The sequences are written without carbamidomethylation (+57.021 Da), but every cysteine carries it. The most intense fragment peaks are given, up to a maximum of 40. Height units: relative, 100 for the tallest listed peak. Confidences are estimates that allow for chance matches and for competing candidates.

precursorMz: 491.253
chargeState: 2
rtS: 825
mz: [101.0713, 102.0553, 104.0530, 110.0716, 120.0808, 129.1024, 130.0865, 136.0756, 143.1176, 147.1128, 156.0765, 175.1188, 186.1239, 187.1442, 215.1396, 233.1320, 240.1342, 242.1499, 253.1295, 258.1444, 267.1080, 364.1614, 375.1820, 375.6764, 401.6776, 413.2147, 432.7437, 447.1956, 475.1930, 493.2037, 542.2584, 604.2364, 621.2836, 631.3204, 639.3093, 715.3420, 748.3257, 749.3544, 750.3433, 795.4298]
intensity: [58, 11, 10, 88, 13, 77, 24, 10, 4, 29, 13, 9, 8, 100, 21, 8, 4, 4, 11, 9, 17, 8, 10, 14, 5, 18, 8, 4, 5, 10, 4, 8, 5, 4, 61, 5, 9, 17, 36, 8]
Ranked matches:
  TLQPEHEK 99%
Chemical formula: C42H68N12O15 | Calculated mass: 980.4927 Da | Share of listed intensity explained: 80% | Bond coverage: 5 of 7 | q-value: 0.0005 | Measured neutral mass: 980.491 Da
Fragment ions: imm(Q) (101.0713) | imm(E) (102.0553) | imm(H) (110.0716) | y1-H2O+ (129.1024) | y1-NH3+ (130.0865) | y1+ (147.1128) | a2+ (187.1442) | b2+ (215.1396) | internal-LQ (242.1499) | y2-H2O+ (258.1444) | internal-EH (267.1080) | internal-PEH (364.1614) | y6-H2O++ (375.1820) | y6-NH3++ (375.6764) | y3+ (413.2147) | internal-PEHE (493.2037) | y4+ (542.2584) | y5+ (639.3093) | y6-H2O+ (749.3544) | y6-NH3+ (750.3433)

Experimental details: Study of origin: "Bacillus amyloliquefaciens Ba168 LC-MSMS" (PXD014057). Sample origin: Bacillus amyloliquefaciens. Sample details: strain: Ba168 (CGMCC 6462); material: culture supernatant proteins; medium: inorganic nitrogen medium (glucose, ammonium sulfate); time: 72 h; extract: ammonium sulfate precipitate, tryptic digest. Protease: trypsin. Analysis was carried out on Q Exactive.